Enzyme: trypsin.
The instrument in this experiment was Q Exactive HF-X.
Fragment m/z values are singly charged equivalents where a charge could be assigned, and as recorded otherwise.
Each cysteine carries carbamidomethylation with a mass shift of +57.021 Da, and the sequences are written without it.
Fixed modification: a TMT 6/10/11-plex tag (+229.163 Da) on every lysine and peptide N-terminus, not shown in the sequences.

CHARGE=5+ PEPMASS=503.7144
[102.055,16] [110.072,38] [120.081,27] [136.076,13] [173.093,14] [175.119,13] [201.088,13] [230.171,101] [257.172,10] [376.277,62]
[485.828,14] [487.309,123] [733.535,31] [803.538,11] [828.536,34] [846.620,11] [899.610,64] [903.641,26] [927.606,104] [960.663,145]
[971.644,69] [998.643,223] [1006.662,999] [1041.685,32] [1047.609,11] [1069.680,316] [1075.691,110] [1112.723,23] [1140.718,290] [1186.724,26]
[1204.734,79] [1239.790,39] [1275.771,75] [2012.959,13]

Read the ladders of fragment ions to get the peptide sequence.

The neutral mass is 2513.536 Da for the 5+ precursor at m/z 503.7144.

y series, reading in from the C-terminus, initial value water plus a proton (19.018):
y1 376.277: +357.259 = K(+229.16)
y2 733.535: +357.258 = K(+229.16)
y3 846.620: +113.085 = L/I
y4 903.641: +57.021 = G
y5 960.663: +57.022 = G
y6 1075.691: +115.028 = D
y7 1204.734: +129.043 = E
y8 1275.771: +71.037 = A
Interval from the last y ion to the full peptide (MH+): 1238.77 = residues left unassigned

Reading from the N-terminal end, the b series starts at a proton (1.007):
b(n) 828.536: +827.529 = residues left unassigned
b(n) 927.606: +99.070 = V
b(n) 998.643: +71.037 = A
b(n) 1069.680: +71.037 = A
b(n) 1140.718: +71.038 = A
b(n) 1239.790: +99.072 = V

Putting the steps together: {827.529}VAAAVAEDGGLKK. This is not a full sequence. Mass does not tell L from I, so L stands for either.

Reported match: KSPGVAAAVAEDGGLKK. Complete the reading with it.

Gap 827.529 -> (tmt)-K(tmt)SPG (827.527)
The whole peptide comes to 2513.535 Da, against 2513.536 measured.

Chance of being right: 99%
Identified fragments:
imm(E): 102.055
internal AE-CO: 173.093
internal AE: 201.088
tag ion: 230.171
y1: 376.277
y2: 733.535
b4: 828.536
y3: 846.620
a5: 899.610
y4: 903.641
b5: 927.606
y5: 960.663
b6: 998.643
a7: 1041.685
b7: 1069.680
y6: 1075.691
a8: 1112.723
b8: 1140.718
y7-H2O: 1186.724
y7: 1204.734
b9: 1239.790
y8: 1275.771